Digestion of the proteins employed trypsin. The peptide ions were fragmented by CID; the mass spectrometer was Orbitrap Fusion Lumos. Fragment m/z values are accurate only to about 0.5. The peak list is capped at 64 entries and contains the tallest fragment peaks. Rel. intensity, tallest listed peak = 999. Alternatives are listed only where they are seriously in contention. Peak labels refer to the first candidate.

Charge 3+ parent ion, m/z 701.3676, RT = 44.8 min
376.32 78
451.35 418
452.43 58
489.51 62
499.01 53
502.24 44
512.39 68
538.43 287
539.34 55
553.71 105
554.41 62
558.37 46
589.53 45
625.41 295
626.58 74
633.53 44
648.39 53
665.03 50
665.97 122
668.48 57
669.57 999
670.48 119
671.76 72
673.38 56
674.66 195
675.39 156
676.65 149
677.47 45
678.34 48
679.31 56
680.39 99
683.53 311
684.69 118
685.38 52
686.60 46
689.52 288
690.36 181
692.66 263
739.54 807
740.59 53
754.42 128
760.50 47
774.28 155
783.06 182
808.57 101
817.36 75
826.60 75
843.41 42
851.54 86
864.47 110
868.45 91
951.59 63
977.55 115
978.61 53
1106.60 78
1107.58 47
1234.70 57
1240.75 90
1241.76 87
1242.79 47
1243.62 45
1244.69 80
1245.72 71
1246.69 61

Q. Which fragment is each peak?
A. 451.35: y(1)+, 538.43: y(2)+, 625.41: y(3)+, 754.42: y(4)+, 868.45: y(5)+, 376.32: b(1)+, 648.39: b(4)+, 864.47: b(6)+, 977.55: b(7)+, 1106.60: b(8)+, 553.71: b(8)++, 1234.70: b(9)+, 739.54: b(11)++, 783.06: b(12)++, 826.60: b(13)++, 851.54: y(5)-NH3+, 665.97: b(10)-H2O++, 452.43: y(1)+ iso1, 539.34: y(2)+ iso1, 626.58: y(3)+ iso1

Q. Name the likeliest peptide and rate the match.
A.
* (+304.21)-ASQGSELEQNESSK(+304.21) (confidence 99%)

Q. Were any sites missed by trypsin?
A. No, none.

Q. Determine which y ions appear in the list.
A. y1, y2, y3, y4 and y5.

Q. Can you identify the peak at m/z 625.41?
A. At m/z 625.41: y(3)+, corresponding to the last 3 residues (SSK), charge 1+.

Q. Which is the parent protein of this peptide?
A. Selenocysteine insertion sequence-binding protein 2 (Secisbp2, Q9QX72), residues 357 to 370.